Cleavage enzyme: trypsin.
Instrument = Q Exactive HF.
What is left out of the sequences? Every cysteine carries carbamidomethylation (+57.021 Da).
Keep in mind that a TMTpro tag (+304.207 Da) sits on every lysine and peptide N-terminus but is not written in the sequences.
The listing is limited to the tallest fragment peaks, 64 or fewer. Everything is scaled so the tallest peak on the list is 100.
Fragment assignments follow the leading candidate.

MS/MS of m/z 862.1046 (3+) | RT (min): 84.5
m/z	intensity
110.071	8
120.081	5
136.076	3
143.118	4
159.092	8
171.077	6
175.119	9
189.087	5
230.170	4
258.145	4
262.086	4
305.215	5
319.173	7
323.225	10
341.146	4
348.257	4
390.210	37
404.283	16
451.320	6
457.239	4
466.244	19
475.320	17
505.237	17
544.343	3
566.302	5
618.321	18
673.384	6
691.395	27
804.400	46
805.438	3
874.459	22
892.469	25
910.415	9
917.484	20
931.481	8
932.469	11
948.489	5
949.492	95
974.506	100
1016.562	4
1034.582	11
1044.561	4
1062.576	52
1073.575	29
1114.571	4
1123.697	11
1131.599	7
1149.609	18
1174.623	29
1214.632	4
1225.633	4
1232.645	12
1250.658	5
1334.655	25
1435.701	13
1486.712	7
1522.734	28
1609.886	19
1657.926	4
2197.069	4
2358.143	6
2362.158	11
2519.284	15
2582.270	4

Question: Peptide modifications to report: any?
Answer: No reportable modification.

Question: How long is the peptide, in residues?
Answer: A total of 22 residues.

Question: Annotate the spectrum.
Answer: 159.092: W immonium | 171.077: internal ST-H2O | 175.119: y1 | 189.087: internal ST | 258.145: internal SGI | 262.086: internal TC | 305.215: intact tag | 319.173: y3 | 390.210: y4 | 404.283: b1 | 475.320: b2 | 505.237: y5 | 544.343: b3-H2O | 618.321: y6 | 673.384: b4-H2O | 691.395: b4 | 804.400: y7 | 805.438: b5 | 874.459: b6-H2O | 892.469: b6 | 917.484: y8 | 931.481: b7-H2O | 932.469: b7-NH3 | 949.492: b7 | 974.506: y9 | 1034.582: a8 | 1044.561: b8-H2O | 1062.576: b8 | 1073.575: y10 | 1131.599: b9-H2O | 1149.609: b9 | 1174.623: y11 | 1232.645: b10-H2O | 1250.658: b10 | 1334.655: y12 | 1435.701: y13 | 1522.734: y14

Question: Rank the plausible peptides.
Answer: {"VASENSGISTCTVGLWIDAGSR": "very high"}